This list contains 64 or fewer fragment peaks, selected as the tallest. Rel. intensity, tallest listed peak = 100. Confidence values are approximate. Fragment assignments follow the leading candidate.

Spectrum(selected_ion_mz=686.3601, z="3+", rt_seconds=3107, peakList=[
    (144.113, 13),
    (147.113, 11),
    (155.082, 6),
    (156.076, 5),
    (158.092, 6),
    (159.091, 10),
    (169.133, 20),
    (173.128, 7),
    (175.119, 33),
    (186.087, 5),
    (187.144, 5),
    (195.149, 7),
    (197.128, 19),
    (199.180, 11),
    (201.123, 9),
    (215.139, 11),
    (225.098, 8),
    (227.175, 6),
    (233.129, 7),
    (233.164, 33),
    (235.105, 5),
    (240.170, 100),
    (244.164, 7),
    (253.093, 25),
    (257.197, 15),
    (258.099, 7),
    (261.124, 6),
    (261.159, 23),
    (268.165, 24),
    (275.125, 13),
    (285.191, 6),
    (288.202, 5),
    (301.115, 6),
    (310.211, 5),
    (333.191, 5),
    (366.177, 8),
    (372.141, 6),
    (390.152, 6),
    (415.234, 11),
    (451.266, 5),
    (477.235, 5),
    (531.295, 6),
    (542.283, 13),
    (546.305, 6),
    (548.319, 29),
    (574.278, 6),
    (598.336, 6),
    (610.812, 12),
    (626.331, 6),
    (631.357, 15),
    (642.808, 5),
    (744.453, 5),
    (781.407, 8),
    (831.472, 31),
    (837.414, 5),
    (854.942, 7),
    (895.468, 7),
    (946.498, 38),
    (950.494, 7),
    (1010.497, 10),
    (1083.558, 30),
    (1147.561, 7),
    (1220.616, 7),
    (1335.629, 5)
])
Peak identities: {"144.113": "a1", "158.092": "y1-NH3", "175.119": "y1", "257.197": "a2", "268.165": "b2-NH3", "285.191": "b2", "288.202": "y2", "366.177": "internal-LDH", "390.152": "internal-DHH", "415.234": "b3-NH3", "451.266": "y3", "531.295": "y4-NH3", "542.283": "y9-CH4SO^2+", "548.319": "y4", "574.278": "y9^2+", "610.812": "y10-CH4SO^2+", "631.357": "y5-CH4SO", "642.808": "y10^2+", "831.472": "y7-CH4SO", "895.468": "y7", "946.498": "y8-CH4SO", "1010.497": "y8", "1083.558": "y9-CH4SO", "1147.561": "y9", "1220.616": "y10-CH4SO"}
Candidate: [+43.0058]-KLFLLDHHDSIM[+15.9949]PYLR (prob. 0.65); alternatively K[+43.0058]LFLLDHHDSIM[+15.9949]PYLR (prob. 0.20)

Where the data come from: Proteins were cut into peptides with trypsin. Fragmentation | HCD.